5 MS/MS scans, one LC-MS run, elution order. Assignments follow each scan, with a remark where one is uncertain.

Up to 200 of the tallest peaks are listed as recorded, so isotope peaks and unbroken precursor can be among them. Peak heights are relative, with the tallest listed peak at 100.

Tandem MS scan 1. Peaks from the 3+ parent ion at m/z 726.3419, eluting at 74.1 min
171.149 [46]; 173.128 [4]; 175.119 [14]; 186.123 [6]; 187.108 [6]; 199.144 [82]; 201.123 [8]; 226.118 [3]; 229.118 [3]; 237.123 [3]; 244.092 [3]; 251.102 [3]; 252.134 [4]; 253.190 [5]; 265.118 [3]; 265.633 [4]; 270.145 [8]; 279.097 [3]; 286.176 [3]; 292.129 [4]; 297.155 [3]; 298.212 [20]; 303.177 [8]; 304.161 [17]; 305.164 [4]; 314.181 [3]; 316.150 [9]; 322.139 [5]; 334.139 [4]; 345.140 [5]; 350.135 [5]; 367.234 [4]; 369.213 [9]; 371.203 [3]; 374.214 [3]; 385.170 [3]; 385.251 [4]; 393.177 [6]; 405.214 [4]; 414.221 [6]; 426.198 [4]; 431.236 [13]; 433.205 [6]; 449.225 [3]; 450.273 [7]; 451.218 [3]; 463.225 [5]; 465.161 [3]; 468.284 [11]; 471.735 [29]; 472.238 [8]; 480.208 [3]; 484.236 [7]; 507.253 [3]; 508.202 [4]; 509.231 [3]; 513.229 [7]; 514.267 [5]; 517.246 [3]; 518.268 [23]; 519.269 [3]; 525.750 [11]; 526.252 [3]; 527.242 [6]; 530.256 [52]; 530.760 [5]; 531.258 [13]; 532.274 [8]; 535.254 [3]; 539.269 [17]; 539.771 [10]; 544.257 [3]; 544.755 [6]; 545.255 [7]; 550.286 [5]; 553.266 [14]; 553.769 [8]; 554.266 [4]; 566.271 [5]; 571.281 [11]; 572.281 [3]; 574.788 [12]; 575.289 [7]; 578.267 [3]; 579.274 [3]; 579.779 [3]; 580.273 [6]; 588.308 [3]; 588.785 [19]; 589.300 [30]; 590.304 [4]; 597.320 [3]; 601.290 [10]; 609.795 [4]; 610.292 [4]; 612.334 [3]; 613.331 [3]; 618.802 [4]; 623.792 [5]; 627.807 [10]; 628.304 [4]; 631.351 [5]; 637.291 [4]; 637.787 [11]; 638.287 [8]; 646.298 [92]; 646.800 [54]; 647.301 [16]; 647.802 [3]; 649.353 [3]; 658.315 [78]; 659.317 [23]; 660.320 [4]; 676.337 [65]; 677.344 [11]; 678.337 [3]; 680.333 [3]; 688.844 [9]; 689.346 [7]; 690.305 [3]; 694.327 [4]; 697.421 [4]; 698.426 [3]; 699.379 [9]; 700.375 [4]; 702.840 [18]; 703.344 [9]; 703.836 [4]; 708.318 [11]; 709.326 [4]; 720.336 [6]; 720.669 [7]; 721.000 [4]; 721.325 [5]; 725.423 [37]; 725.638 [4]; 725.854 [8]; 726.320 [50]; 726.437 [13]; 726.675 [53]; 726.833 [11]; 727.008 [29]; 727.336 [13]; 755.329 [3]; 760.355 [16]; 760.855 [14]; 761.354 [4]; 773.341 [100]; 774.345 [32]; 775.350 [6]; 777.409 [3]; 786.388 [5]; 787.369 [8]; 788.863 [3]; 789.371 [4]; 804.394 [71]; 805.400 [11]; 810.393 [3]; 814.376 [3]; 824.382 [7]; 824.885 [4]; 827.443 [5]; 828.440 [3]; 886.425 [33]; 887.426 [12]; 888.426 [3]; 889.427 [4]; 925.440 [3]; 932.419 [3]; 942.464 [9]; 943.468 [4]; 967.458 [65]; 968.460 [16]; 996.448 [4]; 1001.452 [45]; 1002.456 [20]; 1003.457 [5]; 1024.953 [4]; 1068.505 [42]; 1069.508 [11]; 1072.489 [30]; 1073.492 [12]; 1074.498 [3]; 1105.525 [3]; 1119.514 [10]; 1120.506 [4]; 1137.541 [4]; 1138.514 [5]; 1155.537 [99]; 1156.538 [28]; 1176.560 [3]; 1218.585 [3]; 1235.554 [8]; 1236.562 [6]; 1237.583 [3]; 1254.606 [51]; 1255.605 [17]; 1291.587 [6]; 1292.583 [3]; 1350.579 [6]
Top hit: (cam)-KGQAEKQDYADIDGAPEER
Conf.: tentative, 40%
Other possibilities: K(cam)GQAEKQDYADIDGAPEER [speculative, 35%]
These differ only in where the modification sits.
Peaks accounted for, taking the likeliest candidate: y7 (773.341), b11++ (646.298), y6 (658.315), b11++ isotope (646.800), y4 (530.256), y9 (1001.452), y8 (886.425), y7 isotope (774.345), y10 (1072.489), b8++ (471.735), y6 isotope (659.317), y9 isotope (1002.456), b10++ (588.785), b12++ (702.840), y2 (304.161), b13++ (760.355), b11++ 2nd isotope (647.301), b9++ (553.266), y1 (175.119), b13++ isotope (760.855), y4 isotope (531.258), y8 isotope (887.426), y10 isotope (1073.492), b5 (571.281), b11-NH3++ (637.787), y5 (601.290), b12++ isotope (703.344), b8 (942.464), b6 (699.379), b8++ isotope (472.238), internal-DI-CO (201.123), y11 (1235.554), b11-NH3++ isotope (638.287), b9++ isotope (553.769), precursor-H2O+++ isotope (720.669), b15++ (824.382), y4-NH3 (513.229), b9-NH3++ isotope (545.255), y7 2nd isotope (775.350), b9-NH3++ (544.755), precursor-H2O+++ (720.336), y3 (433.205), b11 (1291.587), b7++ (414.221), b10-NH3++ (580.273), y11 isotope (1236.562), b1 (186.123), y12 (1350.579), b8-NH3++ (463.225), y9 2nd isotope (1003.457), internal-DYA (350.135), b7 (827.443), b13++ 2nd isotope (761.354), b15++ isotope (824.885), y6 2nd isotope (660.320), y4++ (265.633), b11-H2O++ (637.291), precursor-H2O+++ 2nd isotope (721.000), b8 isotope (943.468), b14++ isotope (789.371), b9++ 2nd isotope (554.266), b12-NH3++ (694.327), y18++ (996.448), y2 isotope (305.164), b7-H2O++ (405.214), b2-NH3 (226.118), b11 isotope (1292.583), y8 2nd isotope (888.426), y10 2nd isotope (1074.498), b10 (1176.560), internal-DY (279.097), b14++ (788.863), b8-NH3 (925.440), b5 isotope (572.281), y7-H2O (755.329), b11++ 3rd isotope (647.802), internal-KQDY (535.254), internal-DI (229.118), b9 (1105.525), internal-DY-CO (251.102), internal-QD (244.092), internal-DYAD (465.161), b7 isotope (828.440), b9-H2O++ (544.257), b3 (371.203)

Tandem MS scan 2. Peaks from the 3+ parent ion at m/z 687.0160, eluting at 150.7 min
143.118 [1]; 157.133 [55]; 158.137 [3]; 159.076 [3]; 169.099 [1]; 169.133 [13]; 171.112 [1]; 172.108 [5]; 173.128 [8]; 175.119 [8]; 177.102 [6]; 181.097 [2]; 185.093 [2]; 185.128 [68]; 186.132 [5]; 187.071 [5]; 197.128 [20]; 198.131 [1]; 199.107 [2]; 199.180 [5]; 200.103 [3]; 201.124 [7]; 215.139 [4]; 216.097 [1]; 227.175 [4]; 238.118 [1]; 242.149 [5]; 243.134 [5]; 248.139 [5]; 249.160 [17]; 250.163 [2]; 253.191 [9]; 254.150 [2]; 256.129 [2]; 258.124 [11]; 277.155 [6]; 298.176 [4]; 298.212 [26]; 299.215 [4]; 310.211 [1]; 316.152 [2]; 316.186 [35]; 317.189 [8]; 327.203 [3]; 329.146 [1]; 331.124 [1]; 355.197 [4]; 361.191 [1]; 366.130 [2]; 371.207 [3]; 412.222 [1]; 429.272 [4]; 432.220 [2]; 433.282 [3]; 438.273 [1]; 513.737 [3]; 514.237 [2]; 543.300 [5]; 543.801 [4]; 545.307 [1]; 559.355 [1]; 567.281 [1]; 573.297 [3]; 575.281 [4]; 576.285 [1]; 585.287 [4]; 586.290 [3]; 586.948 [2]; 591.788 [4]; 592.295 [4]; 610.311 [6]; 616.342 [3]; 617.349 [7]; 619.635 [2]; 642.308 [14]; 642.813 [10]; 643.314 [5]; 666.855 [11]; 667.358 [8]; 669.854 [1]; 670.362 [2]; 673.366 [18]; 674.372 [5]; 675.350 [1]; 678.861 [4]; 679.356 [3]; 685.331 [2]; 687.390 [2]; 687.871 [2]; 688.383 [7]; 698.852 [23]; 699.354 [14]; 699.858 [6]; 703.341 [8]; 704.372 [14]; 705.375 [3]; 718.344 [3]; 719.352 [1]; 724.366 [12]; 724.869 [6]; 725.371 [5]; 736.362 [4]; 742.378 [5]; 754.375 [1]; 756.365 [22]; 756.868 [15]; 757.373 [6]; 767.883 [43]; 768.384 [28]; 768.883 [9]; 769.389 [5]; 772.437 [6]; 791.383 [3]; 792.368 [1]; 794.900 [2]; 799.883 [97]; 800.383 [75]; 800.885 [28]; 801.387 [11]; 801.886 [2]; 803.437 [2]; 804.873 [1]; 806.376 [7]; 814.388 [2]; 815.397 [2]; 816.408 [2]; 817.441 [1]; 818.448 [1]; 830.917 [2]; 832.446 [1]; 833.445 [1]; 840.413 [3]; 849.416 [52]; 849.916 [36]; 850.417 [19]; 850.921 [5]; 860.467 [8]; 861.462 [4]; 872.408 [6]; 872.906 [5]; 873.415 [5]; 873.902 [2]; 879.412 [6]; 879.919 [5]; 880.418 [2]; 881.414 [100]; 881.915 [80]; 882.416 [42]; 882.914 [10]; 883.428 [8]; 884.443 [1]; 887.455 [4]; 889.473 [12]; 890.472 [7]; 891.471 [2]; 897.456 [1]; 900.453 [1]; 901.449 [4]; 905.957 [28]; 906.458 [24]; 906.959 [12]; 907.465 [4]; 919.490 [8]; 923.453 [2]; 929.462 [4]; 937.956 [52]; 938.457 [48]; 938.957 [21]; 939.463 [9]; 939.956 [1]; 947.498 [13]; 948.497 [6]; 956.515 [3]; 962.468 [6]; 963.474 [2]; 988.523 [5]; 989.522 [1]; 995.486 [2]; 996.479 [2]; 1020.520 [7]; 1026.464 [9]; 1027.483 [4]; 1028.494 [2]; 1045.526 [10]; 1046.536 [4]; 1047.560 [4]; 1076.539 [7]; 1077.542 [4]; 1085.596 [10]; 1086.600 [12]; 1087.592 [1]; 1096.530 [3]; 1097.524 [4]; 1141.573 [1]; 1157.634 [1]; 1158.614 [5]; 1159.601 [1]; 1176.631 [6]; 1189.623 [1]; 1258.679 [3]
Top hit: PSAVGYQPTLGTDVGALQER
Conf.: good, 90%
Mass error: -5.8 ppm
Cleavage: one end was not made by the enzyme
Peaks accounted for: y6 (673.366), y10 (1045.526), b7 (703.341), y1 (175.119), y7 (772.437), y6 isotope (674.372), y11 (1158.614), y10 isotope (1046.536), b6 (575.281), y8 (887.455), b9 (901.449), b4 (355.197), y13++ (678.861), y18-NH3++ (929.462), y13++ isotope (679.356), a4 (327.203), y5 (616.342), b3 (256.129), y3 (432.220), b2 (185.093), b7-H2O (685.331), a7 (675.350), y11-NH3 (1141.573), b6 isotope (576.285), b3-H2O (238.118), b5 (412.222), y13-H2O++ (669.854), y4 (545.307)

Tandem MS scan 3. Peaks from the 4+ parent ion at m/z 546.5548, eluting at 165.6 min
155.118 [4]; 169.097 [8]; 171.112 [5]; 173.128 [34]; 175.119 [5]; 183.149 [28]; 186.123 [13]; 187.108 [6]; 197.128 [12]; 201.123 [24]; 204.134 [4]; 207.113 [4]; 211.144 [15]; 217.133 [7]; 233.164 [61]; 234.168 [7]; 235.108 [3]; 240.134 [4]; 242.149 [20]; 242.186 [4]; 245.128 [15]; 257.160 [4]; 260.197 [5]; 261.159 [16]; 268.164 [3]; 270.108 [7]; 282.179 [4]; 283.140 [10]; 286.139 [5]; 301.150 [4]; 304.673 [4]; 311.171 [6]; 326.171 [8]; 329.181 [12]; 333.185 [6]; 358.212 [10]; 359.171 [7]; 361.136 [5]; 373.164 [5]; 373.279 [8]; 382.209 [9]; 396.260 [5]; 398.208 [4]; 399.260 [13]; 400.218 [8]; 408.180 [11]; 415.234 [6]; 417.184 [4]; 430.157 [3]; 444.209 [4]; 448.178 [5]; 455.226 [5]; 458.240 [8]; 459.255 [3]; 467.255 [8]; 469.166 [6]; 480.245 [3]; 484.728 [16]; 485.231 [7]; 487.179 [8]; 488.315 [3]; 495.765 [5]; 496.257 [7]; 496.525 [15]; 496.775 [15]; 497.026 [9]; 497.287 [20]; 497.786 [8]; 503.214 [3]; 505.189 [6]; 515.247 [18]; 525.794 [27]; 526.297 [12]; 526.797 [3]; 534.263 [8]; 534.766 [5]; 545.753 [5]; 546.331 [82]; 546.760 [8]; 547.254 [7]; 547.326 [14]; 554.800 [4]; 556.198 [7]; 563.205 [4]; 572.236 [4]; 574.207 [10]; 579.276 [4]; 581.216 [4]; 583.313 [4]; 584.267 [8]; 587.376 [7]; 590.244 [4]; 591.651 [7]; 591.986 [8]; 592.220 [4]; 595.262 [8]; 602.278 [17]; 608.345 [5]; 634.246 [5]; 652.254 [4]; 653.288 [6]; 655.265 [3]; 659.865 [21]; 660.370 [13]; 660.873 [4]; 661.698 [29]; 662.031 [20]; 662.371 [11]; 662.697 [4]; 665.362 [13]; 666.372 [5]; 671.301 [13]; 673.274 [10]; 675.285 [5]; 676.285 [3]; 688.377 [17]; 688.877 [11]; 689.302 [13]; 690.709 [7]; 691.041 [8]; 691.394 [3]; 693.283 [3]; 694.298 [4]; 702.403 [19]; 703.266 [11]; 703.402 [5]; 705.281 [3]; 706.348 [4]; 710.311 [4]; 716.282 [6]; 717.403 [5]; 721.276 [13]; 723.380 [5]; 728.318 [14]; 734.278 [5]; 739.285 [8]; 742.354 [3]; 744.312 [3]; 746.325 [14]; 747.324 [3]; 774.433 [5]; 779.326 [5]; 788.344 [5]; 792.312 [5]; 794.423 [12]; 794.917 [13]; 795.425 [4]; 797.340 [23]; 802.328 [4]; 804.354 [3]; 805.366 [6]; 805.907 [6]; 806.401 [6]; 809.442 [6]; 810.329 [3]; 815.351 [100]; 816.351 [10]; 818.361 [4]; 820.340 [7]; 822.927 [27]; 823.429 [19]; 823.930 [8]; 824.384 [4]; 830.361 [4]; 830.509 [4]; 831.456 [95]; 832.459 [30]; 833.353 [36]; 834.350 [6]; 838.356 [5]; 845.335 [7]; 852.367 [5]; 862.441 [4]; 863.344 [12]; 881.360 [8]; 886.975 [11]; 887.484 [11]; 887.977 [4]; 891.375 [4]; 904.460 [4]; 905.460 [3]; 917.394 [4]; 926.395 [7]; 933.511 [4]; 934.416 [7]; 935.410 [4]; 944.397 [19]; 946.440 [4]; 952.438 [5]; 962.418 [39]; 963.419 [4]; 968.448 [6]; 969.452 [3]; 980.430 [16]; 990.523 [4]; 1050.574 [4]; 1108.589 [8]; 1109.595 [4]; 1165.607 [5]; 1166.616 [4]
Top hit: LSPIKPGD(cam)PIDYKDVDLLK
Conf.: speculative, 35%
Other possibilities: LSPIK(cam)PGDPIDYKDVDLLK [speculative, 15%]; LSPIKPGDPIDYK(cam)DVDLLK [speculative, 15%]
These differ only in where the modification sits.
Peaks accounted for, taking the likeliest candidate: a2 (173.128), y17+++ (661.698), y14++ (822.927), b2 (201.123), y11++ (659.865), y17+++ isotope (662.031), y8++ (497.287), y14++ isotope (823.429), y6 (702.403), y17++++ isotope (496.775), y17++++ (496.525), y11++ isotope (660.370), y15++ isotope (887.484), y15++ (886.975), y17+++ 2nd isotope (662.371), y17++++ 2nd isotope (497.026), y3 (373.279), y15+++ isotope (591.986), y18+++ isotope (691.041), y9 (1108.589), y8++ isotope (497.786), y14++ 2nd isotope (823.930), y18+++ (690.709), y15+++ (591.651), y5 (587.376), y6 isotope (703.402), y2 (260.197), y9++ (554.800), y9 isotope (1109.595), y11++ 2nd isotope (660.873), y2-H2O (242.186)

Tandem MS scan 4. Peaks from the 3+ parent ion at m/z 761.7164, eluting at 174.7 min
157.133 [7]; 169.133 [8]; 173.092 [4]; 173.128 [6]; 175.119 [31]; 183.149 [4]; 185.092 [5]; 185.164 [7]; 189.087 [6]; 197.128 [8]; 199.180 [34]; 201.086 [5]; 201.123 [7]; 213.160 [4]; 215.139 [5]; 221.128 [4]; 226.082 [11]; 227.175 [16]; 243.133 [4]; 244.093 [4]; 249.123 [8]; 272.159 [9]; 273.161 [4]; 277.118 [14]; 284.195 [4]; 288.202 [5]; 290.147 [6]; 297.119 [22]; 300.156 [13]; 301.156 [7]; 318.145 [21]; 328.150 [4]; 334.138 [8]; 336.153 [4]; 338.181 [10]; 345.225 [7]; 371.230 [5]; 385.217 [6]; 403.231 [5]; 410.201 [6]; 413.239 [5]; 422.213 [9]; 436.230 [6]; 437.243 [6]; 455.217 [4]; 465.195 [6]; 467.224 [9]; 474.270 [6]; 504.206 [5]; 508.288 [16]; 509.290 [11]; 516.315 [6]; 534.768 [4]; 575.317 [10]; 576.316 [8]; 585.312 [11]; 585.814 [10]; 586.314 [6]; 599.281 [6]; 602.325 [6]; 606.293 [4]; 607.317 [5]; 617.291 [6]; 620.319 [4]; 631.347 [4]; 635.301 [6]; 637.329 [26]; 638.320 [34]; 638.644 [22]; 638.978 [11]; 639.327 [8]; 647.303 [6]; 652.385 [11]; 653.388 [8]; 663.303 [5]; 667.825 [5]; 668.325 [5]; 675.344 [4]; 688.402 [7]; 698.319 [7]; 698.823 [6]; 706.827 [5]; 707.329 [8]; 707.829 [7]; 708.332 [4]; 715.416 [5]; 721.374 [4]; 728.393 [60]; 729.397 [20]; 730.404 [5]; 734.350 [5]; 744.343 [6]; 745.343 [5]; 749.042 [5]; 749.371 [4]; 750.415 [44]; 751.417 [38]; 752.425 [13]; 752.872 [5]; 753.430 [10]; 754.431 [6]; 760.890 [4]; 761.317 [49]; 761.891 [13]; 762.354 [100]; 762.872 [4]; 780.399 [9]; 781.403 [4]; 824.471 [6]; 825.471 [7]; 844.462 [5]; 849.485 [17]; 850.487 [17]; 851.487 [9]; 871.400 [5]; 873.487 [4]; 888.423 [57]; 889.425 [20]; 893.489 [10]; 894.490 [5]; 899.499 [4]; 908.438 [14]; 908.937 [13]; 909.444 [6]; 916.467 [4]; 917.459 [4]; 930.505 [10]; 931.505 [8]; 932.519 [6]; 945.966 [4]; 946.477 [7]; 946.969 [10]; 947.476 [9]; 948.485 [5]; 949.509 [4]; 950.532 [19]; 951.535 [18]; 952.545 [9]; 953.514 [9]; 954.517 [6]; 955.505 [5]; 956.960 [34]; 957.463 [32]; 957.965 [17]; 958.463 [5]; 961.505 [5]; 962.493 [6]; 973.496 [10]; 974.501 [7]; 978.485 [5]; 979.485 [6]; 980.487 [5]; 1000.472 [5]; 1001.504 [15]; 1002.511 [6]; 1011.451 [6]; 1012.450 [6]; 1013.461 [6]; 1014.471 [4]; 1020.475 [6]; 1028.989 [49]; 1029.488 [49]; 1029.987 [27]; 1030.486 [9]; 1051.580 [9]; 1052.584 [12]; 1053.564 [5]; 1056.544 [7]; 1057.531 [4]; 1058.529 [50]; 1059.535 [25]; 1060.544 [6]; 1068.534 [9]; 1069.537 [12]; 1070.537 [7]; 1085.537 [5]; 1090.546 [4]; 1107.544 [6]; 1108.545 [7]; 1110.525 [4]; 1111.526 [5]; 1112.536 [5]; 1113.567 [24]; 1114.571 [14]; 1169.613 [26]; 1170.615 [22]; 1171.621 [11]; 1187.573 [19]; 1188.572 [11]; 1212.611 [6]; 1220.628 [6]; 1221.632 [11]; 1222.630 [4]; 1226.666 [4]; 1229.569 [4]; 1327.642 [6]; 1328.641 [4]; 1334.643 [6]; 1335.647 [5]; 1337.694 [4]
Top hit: LIGSPPGYVGFNEGGQLTEAVR plus a sodium ion in place of a proton (+21.982 Da), site not determined
Conf.: good, 90%
Peaks accounted for: y20++ (1028.989), y20++ isotope (1029.488), y18++ (956.960), a2 (199.180), y18++ isotope (957.463), y1 (175.119), y20++ 2nd isotope (1029.987), y18++ 2nd isotope (957.965), b2 (227.175), y17++ (908.438), y17++ isotope (908.937), y9 (930.505), y5 (575.317), y20++ 3rd isotope (1030.486), y9 isotope (931.505), y3 (345.225), y6 (688.402), y4 (474.270), y8++ (437.243), y17++ 2nd isotope (909.444), y20-NH3++ (1020.475), y19++ (1000.472), b4 (371.230), y18++ 3rd isotope (958.463), y12-NH3++ (663.303), y21++ (1085.537), y8 (873.487), b3 (284.195)

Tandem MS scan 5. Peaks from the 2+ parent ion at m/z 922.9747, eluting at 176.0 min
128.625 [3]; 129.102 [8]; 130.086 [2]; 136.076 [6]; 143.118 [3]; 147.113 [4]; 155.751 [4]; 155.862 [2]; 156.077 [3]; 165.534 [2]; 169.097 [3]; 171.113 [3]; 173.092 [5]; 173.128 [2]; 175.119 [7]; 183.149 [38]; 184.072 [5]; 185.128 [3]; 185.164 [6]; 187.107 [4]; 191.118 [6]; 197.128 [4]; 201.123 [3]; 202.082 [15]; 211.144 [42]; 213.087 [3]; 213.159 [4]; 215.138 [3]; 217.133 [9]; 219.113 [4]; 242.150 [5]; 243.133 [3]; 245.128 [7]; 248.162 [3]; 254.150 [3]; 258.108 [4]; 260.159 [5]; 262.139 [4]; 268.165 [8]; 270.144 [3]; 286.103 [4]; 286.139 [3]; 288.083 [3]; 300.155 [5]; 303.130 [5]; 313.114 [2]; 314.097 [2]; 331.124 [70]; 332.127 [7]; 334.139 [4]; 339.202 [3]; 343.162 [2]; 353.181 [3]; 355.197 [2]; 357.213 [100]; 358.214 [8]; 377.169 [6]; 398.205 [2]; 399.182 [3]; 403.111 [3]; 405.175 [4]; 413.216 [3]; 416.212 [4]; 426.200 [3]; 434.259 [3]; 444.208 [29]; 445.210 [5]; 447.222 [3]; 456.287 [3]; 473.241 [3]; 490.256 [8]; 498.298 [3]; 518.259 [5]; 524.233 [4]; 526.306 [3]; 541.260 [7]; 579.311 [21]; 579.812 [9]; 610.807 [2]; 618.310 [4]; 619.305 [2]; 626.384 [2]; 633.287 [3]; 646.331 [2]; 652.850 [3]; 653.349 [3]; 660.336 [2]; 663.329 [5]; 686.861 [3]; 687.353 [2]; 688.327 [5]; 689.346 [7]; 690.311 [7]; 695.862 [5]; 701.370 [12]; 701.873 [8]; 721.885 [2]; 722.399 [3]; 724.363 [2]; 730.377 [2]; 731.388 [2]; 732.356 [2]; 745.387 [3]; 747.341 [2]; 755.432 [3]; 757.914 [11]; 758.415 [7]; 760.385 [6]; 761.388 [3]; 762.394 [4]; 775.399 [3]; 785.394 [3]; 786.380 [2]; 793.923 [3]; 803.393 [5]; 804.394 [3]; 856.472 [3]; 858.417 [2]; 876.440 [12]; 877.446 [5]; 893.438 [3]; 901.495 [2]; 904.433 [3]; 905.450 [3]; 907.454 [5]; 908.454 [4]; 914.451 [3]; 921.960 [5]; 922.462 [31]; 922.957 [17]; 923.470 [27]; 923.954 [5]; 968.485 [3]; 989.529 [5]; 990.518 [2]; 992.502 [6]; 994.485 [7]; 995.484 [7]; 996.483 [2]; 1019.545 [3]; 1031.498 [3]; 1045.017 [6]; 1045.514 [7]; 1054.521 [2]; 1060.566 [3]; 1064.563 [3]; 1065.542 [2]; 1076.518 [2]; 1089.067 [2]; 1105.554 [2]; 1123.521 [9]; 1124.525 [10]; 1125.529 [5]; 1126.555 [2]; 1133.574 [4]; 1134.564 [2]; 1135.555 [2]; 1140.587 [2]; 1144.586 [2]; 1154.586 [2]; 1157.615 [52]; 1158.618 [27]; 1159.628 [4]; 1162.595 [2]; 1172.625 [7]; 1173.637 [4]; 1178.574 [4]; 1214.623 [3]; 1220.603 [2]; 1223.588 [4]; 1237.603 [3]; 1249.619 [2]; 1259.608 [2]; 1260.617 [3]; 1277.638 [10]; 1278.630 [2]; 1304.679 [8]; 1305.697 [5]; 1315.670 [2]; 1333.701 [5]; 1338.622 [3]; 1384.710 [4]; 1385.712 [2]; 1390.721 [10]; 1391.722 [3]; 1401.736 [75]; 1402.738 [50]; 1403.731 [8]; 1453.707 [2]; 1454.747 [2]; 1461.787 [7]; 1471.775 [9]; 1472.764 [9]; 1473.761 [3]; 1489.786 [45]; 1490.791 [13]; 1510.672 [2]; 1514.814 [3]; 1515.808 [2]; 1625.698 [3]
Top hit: (cam)-SGELPFPAINVNDSVTK
Conf.: fair, 65%
Peaks accounted for: y13 (1401.736), b3 (331.124), y11 (1157.615), y13 isotope (1402.738), b4 (444.208), y11 isotope (1158.618), y11++ (579.311), b2 (202.082), y13++ (701.370), y8 (876.440), y14++ (757.914), y11++ isotope (579.812), y13 2nd isotope (1403.731), internal-LPF (358.214), y1-H2O (129.102), y12 (1304.679), y13++ isotope (701.873), b3 isotope (332.127), b5 (541.260), y14++ isotope (758.415), b2-H2O (184.072), b6 (688.327), a3 (303.130), b4 isotope (445.210), y6 (663.329), y8 isotope (877.446), y9 (989.529), internal-GEL (300.155), y7 (762.394), y1 (147.113), y13-NH3 (1384.710), y11 2nd isotope (1159.628), a4 (416.212), y10 (1060.566), y14 (1514.814), precursor-NH3++ (914.451), b4-H2O (426.200), internal-PFPA (413.216), y2 (248.162), y4 (434.259), y12++ (652.850), y12++ isotope (653.349), b3-H2O (313.114), y13-NH3 isotope (1385.712), y14 isotope (1515.808), y11-NH3 (1140.587), a6 (660.336), y1-NH3 (130.086), b10-H2O (1065.542)

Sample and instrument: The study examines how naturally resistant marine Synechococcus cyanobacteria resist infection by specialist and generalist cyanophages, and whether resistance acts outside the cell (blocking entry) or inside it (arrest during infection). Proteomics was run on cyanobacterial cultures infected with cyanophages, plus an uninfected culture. Experimental condition: organism: Synechococcus; treatment: uninfected. Enzyme: trypsin. Instrument used: Q Exactive. Fragmentation used: HCD.